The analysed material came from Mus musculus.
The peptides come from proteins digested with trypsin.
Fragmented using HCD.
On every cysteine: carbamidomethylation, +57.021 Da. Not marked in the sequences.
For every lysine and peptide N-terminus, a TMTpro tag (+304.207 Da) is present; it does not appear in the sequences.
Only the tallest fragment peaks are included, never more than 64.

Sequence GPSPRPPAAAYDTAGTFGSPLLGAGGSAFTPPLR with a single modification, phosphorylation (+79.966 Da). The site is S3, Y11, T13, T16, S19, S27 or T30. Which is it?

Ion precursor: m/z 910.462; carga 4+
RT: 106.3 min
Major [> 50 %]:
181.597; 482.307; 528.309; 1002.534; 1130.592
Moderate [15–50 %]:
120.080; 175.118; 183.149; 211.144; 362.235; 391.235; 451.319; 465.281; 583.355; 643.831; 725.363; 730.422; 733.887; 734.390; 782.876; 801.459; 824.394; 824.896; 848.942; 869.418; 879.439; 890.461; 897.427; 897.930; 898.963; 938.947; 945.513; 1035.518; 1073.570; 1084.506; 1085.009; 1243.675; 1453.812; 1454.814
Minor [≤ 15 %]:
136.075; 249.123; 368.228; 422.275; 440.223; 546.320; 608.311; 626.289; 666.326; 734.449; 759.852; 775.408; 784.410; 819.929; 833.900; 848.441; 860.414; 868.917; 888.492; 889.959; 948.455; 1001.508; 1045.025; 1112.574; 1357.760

It is on S3, making the peptide GPS(ph)PRPPAAAYDTAGTFGSPLLGAGGSAFTPPLR. Supporting ion data: b5++ at 440.223, b10++ at 643.831 and b5 at 879.439. Fit: S3, not Y11. When tested against b10++ at 643.831, b12++ at 782.876 and b5 at 879.439, the placement at S3 holds and the placement at T13 does not. S3, not T16, is consistent with b10++ at 643.831, b12++ at 782.876 and b5 at 879.439.

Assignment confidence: confident
Fragment matches:
y1	175.12
y4	482.31
y5	583.36
y6	730.42
y7	801.46
y8	888.49
y9	945.51
y10	1002.53
y11	1073.57
y12	1130.59
y13	1243.68
y15	1453.81
b1	362.24
b3	626.29
b5	879.44
b5++	440.22
b9++	608.31
b10++	643.83
b11++	725.36
b12++	782.88
b14++	868.92
b15++	897.43
y3-NH3	368.23
y4-NH3	465.28
y12-H2O	1112.57
b3-H3PO4	528.31
b5-H3PO4++	391.24
b12-H3PO4++	733.89
b13-H3PO4++	784.41
b13-H2O++	824.39
b14-H3PO4++	819.93
b15-H3PO4++	848.44
b16-H3PO4++	898.96
b16-H2O++	938.95
b19-H2O++	1084.51
b19-NH3++	1085.01
internal PL-CO	183.15
internal PL	211.14
internal TF	249.12
imm F	120.08
imm Y	136.08
b12-H3PO4++ iso1	734.39
b13-H2O++ iso1	824.90
b15-H3PO4++ iso1	848.94
b14++ iso1	869.42
b15++ iso1	897.93
y15 iso1	1454.81